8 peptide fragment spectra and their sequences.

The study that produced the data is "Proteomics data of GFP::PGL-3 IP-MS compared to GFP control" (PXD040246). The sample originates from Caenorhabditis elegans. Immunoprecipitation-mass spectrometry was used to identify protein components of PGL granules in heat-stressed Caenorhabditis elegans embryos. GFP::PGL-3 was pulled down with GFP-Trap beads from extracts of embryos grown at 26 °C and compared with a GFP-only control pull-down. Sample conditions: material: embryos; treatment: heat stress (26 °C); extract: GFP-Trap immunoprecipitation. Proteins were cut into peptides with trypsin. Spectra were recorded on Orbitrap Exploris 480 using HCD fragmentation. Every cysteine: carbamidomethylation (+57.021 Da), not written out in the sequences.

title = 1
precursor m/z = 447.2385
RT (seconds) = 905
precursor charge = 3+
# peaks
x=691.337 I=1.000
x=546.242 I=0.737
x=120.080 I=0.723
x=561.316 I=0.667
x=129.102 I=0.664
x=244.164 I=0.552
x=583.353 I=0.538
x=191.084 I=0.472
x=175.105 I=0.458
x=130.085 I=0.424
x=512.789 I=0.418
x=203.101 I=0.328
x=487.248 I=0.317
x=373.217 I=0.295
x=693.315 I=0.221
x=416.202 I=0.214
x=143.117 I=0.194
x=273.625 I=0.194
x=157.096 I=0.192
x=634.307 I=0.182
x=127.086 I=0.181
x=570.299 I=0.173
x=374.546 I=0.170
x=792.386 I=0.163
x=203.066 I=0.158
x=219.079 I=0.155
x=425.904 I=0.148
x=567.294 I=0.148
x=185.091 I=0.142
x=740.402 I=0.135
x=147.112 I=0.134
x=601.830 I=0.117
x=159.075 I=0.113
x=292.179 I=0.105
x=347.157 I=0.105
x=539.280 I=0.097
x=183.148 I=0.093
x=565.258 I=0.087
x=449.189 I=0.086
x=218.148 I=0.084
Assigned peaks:
y3 +PTR: 373.217
y5 +PL: 583.353
y5^2: 292.179
y9^2: 512.789
y10^2 +P: 561.316
y10^3: 374.546
b2 +M(ox)A: 219.079
b6-CH4SO: 565.258
a2: 191.084
prec-CH4SO^3: 425.904
internal PPSEK: 539.280
Possible sequences:
1. M(ox)APPSEKPLPTR, 90%

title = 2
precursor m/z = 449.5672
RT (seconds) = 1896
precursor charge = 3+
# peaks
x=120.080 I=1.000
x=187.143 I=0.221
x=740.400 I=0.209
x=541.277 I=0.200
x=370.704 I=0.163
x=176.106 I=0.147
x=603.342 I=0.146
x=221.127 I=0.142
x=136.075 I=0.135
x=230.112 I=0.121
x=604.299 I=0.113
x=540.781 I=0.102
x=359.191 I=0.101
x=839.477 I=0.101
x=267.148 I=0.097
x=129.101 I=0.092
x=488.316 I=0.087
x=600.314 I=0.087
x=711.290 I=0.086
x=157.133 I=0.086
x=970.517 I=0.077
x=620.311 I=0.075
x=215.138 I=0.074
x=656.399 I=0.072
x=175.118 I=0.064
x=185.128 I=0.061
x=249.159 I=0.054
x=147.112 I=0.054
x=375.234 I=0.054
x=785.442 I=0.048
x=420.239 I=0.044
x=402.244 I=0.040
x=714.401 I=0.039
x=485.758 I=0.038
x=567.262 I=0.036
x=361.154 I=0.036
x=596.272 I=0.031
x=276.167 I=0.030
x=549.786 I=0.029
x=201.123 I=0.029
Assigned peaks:
y1 +R: 175.118
y2 +T: 276.167
y3 +V: 375.234
y4 +I: 488.316
y5 +D: 603.342
y6 +H: 740.400
y6^2: 370.704
y7 +V: 839.477
y7^2: 420.239
y8 +M: 970.517
y8^2: 485.758
y9^2 +Q: 549.786
y10^2 +T: 600.314
y9-H2O^2: 540.781
y9-NH3^2: 541.277
a2: 221.127
internal VT: 201.123
internal TQ: 230.112
internal TQM: 361.154
immonium F: 120.080
Possible sequences:
1. FTQMVHDIVTR, 99%

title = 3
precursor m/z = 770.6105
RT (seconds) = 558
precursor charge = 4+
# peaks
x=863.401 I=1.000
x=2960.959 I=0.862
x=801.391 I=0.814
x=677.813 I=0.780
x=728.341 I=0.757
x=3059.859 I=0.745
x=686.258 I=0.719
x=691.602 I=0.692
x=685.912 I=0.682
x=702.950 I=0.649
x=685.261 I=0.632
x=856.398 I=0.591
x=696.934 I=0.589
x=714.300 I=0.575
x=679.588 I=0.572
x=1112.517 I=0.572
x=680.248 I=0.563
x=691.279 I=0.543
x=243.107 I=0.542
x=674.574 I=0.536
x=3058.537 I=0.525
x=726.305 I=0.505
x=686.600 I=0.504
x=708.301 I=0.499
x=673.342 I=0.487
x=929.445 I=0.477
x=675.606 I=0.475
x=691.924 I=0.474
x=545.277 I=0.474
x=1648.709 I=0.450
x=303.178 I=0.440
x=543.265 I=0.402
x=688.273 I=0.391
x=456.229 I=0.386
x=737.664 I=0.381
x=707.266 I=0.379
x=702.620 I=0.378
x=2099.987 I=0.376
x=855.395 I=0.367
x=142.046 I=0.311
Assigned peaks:
y3 +GAR: 303.178
y5 +NQ: 545.277
y6 +Q: 673.342
y7 +Q: 801.391
y8 +Q: 929.445
y15^2: 863.401
b4: 456.229
b5 +S: 543.265
b7 +GQ: 728.341
b8 +Q: 856.398
b10 +QQ: 1112.517
b12^2 +NQ: 677.813
Possible sequences:
1. RGNQSGQQQQNQPSQQNNQQQQNQGAR, 90%

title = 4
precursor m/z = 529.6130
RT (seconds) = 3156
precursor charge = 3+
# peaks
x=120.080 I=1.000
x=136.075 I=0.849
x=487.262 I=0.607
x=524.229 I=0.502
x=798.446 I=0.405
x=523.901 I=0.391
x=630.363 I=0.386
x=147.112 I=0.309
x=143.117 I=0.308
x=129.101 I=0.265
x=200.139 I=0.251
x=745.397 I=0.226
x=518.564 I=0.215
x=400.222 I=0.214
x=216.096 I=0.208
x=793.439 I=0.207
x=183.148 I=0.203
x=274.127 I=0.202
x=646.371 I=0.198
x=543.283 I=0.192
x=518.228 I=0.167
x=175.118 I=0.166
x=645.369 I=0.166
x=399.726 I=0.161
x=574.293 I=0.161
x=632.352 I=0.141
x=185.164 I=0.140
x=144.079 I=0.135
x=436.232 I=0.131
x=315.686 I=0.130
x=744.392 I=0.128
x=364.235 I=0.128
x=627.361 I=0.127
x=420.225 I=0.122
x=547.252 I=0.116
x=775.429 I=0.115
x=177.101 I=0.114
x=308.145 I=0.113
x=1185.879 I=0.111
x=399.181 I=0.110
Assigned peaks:
y1 +K: 147.112
y4 +PGW: 487.262
y7 +PTL: 798.446
y7^2: 399.726
b2 +TN: 216.096
b5 +LAM(ox): 547.252
y1-H2O: 129.101
Possible sequences:
1. TNLAM(ox)LEPTLPGWK, 90%

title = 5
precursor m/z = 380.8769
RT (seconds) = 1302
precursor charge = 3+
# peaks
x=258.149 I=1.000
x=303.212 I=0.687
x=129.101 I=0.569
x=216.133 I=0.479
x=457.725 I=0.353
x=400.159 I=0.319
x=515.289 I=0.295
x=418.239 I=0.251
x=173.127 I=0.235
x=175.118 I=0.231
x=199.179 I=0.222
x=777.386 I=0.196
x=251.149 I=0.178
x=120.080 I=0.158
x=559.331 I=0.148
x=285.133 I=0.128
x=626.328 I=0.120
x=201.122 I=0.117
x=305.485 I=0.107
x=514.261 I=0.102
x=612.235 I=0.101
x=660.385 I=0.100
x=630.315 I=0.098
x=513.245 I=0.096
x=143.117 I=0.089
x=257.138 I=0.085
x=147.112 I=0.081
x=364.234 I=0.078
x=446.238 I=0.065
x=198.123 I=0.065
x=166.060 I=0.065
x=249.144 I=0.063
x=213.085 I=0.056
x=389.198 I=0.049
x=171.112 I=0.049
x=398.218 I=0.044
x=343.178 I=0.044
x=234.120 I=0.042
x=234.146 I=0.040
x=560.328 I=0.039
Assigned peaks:
y1 +R: 175.118
y2 +K: 303.212
y3 +D: 418.239
y4 +P: 515.289
y4^2: 258.149
y5 +D: 630.315
y6 +F: 777.386
y6^2: 389.198
y7^2 +H: 457.725
y7^3: 305.485
y8^2 +L: 514.261
y8^3: 343.178
b3 +LLH: 364.234
b5 +FD: 626.328
y4-H2O^2: 249.144
a2: 199.179
internal DP: 213.085
internal LH: 251.149
internal HF-CO: 257.138
internal HF: 285.133
internal LHF: 398.218
internal HFD: 400.159
internal LHFD: 513.245
immonium F: 120.080
Possible sequences:
1. LLHFDPDKR, 99%

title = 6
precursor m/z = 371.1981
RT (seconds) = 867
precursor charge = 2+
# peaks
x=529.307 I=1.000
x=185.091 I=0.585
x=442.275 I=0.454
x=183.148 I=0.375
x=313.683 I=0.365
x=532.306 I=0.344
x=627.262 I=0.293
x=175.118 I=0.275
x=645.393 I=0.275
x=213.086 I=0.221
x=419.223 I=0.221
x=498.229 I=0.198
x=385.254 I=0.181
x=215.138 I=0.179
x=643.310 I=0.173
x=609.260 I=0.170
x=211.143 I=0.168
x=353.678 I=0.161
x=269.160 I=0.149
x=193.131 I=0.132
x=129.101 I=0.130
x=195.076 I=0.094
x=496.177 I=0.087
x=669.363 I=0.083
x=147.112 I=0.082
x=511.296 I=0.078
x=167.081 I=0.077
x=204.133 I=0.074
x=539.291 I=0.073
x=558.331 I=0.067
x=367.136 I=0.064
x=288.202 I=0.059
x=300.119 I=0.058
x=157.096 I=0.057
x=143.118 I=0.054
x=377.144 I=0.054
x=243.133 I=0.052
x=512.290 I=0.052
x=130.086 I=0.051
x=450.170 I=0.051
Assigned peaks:
y1 +R: 175.118
y2 +L: 288.202
y3 +P: 385.254
y4 +G: 442.275
y5 +S: 529.307
y6^2 +P: 313.683
b2 +DP: 213.086
b3 +S: 300.119
y5-H2O: 511.296
b2-H2O: 195.076
a2: 185.091
internal PL-CO: 183.148
internal PL: 211.143
Possible sequences:
1. DPSGPLR, 99%

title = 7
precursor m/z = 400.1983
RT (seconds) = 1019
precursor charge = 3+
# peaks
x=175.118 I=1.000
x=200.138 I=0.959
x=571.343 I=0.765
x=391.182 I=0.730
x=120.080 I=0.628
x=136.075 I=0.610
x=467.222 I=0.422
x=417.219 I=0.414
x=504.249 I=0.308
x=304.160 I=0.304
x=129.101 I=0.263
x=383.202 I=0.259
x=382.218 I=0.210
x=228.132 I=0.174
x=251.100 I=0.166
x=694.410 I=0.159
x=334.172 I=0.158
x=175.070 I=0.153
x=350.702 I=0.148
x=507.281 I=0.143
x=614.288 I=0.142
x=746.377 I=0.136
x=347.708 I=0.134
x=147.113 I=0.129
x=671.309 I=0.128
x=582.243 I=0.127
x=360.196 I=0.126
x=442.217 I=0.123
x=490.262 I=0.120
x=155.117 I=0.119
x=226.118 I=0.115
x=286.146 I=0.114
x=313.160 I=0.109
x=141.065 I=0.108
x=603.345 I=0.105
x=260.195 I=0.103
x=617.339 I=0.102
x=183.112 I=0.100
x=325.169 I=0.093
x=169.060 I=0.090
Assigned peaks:
y1 +R: 175.118
y3 +GQ: 360.196
y4 +G: 417.219
y5 +S: 504.249
y6 +L: 617.339
y7 +E: 746.377
y8^2 +H: 442.217
b5: 582.243
y2-NH3: 286.146
a2: 175.070
internal SLHE: 467.222
Possible sequences:
1. DSLHELSGGQR, 99%

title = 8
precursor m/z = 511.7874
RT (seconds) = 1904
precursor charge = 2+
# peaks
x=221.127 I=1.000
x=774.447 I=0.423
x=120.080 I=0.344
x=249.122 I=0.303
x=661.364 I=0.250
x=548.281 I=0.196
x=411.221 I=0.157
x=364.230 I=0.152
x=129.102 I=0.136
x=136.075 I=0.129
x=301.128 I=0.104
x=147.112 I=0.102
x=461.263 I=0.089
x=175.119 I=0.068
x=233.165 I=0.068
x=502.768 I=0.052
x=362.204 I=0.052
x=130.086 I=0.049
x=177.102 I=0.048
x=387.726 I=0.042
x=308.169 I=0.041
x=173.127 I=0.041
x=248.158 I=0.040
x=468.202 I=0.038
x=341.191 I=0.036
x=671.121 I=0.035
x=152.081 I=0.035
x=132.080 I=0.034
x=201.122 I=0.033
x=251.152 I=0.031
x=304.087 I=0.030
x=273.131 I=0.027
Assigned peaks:
y1 +K: 147.112
y2 +T: 248.158
y3 +Y: 411.221
y4 +H: 548.281
y5 +L: 661.364
y6 +L: 774.447
y6^2: 387.726
y7^2 +F: 461.263
b2 +TF: 249.122
b3 +L: 362.204
y1-H2O: 129.102
y1-NH3: 130.086
a2: 221.127
internal HY-CO: 273.131
internal HY: 301.128
internal LLH: 364.230
immonium F: 120.080
immonium Y: 136.075
Possible sequences:
1. TFLLHYTK, 99%